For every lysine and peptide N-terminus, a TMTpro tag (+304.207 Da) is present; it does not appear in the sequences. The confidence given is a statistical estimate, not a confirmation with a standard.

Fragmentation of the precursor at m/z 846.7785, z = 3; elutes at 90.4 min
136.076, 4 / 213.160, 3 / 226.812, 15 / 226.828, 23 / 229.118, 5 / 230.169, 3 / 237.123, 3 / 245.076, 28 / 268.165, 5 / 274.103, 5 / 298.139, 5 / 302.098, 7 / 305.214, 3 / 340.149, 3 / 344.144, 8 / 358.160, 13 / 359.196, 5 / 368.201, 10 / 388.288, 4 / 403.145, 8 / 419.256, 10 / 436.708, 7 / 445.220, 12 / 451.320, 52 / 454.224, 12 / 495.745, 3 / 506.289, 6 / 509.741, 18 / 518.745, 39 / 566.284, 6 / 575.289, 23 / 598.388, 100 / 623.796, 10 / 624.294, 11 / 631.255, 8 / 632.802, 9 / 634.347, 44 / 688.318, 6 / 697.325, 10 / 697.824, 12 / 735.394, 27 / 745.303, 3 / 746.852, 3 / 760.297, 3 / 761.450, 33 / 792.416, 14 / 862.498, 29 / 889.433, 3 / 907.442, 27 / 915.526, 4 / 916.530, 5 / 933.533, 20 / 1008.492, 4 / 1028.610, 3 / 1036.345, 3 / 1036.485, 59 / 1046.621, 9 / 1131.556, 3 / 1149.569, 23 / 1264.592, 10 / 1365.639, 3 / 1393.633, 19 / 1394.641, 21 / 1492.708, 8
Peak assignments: y1 = 451.320, y2 = 598.388, y3 = 761.450, y4 = 862.498, y5 = 933.533, y6 = 1046.621, b1 = 419.256, b2 = 506.289, b3 = 634.347, b4 = 735.394, b5 = 792.416, b6 = 907.442, b7 = 1036.485, b8 = 1149.569, b9 = 1264.592, b10 = 1393.633, b11 = 1492.708, y5-H2O = 915.526, y6-H2O = 1028.610, b6-H2O = 889.433, b8-H2O = 1131.556, a7 = 1008.492, a10 = 1365.639, int(VL) = 213.160, int(ID) = 229.118, int(DE) = 245.076, int(TGD) = 274.103, int(GDE) = 302.098, int(DEI-H2O) = 340.149, int(DEV) = 344.144, int(DEI) = 358.160, int(TGDE) = 403.145, imm Y = 136.076, tag ion = 305.214, b10 isotope = 1394.641
Peptide candidates:
#1 NSQTGDEIDEVLATYFK: 0.99
Monoisotopic mass: 2537.3146 Da | Precursor mass error: -0.4 ppm | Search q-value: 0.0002 | Protein: tRNA modification GTPase MnmE (mnmE, Q6MGL5) | Position in protein: 63-79 | Organism: Bdellovibrio bacteriovorus | Order not shown by the fragments: none

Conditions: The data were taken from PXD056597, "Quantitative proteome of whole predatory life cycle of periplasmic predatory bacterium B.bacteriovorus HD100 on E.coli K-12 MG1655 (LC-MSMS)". Organism: Bdellovibrio bacteriovorus HD100. Sample conditions: strain: HD100 and K-12 MG1655; material: cell pellet; genotype: wild type; medium: Ca/HEPES buffer. Digestion was done with trypsin. Mass spectrometer: Orbitrap Fusion Lumos.